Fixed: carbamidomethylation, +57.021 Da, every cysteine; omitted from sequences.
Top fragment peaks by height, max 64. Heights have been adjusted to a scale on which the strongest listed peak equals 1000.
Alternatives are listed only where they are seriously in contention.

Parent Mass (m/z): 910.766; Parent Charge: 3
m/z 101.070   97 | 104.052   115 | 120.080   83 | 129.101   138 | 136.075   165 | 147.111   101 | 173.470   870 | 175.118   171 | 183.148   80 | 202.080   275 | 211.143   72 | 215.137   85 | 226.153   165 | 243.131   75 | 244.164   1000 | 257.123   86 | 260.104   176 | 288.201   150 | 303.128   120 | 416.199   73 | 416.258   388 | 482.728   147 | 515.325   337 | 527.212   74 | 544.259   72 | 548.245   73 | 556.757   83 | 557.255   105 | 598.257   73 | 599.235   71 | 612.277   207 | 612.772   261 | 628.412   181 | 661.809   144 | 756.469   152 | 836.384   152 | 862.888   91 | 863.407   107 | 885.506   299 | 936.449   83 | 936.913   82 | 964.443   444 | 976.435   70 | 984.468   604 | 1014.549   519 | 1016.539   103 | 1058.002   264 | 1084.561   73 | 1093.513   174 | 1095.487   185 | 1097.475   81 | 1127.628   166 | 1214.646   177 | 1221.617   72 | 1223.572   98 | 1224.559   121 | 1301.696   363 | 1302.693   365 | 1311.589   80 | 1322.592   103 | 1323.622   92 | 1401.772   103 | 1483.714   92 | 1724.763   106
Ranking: {"SNTGGQAFPQCVFDHWQILQGDPK": 0.90}
Modified residues: only the fixed ones
Theoretical neutral mass: 2729.2656 Da
Matched intensity: 32%
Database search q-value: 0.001
Neutral mass: 2729.276 Da
Marked peaks: y1 (147.111), y2 (244.164), y5 (544.259), y9 (1084.561), y10 (1221.617), y12 (1483.714), y16++ (984.468), y17++ (1058.002), y18++ (1093.513), b2 (202.080), b3 (303.128), y1-H2O (129.101), y2-H2O (226.153), y14-NH3++ (863.407), b6-H2O (527.212), b7-H2O (598.257), b7-NH3 (599.235), internal GQA (257.123), imm(Q) (101.070), imm(F) (120.080)

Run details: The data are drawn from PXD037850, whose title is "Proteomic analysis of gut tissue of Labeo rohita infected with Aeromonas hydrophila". Sample source (organism): Labeo rohita. Experimental condition: material: intestine tissue; treatment: vehicle (PBS injection); time: 48 hours post infection. The peptides result from digestion with trypsin. Fragmentation was carried out by HCD, with Orbitrap Fusion as the instrument.